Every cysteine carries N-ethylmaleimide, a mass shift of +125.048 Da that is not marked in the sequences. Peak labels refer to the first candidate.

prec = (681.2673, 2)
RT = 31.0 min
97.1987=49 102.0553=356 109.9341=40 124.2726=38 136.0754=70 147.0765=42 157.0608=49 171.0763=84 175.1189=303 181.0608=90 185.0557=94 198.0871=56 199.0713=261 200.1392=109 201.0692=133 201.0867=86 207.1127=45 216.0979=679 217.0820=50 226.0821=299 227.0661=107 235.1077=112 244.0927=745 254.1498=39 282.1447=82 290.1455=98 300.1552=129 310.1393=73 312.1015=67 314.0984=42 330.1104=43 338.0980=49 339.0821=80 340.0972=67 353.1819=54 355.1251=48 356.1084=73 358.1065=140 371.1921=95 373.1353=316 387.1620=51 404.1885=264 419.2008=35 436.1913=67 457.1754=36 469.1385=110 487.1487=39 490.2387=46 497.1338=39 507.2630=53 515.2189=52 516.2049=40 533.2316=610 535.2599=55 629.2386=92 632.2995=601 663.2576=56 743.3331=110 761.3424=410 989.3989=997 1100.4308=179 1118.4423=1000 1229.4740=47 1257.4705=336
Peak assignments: 175.1189 y1 +R, 290.1455 y2 +D, 404.1885 y3 +N, 533.2316 y4 +E, 632.2995 y5 +V, 761.3424 y6 +E, 989.3989 y7 +C, 1118.4423 y8 +E, 244.0927 b2 +NE, 373.1353 b3 +E, 387.1620 y3-NH3, 515.2189 y4-H2O, 516.2049 y4-NH3, 743.3331 y6-H2O, 1100.4308 y8-H2O, 1229.4740 y9-H2O, 226.0821 b2-H2O, 227.0661 b2-NH3, 355.1251 b3-H2O, 356.1084 b3-NH3, 216.0979 a2, 330.1104 EC-CO internal, 340.0972 EC-H2O internal, 358.1065 EC internal, 457.1754 CEV internal, 469.1385 EEC-H2O internal, 487.1487 EEC internal, 102.0553 immonium E
Peptide: NEECEVENDR (99%)
Precursor mass error: -0.1 ppm
Backbone bonds with an ion: 8 of 9
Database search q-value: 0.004
Neutral mass: 1360.520 Da
Residues whose order the peaks leave open: N1-E2

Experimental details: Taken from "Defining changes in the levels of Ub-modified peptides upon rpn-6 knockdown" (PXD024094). Sample organism: Caenorhabditis elegans. Conditions of this sample: material: whole worms; genotype: wild type; time: day 5 of adulthood; extract: diGly (K-ε-GG) peptide enrichment; treatment: vector RNAi (control). Digestion of the proteins employed trypsin. Mass spectrometer Q Exactive HF, fragmentation HCD.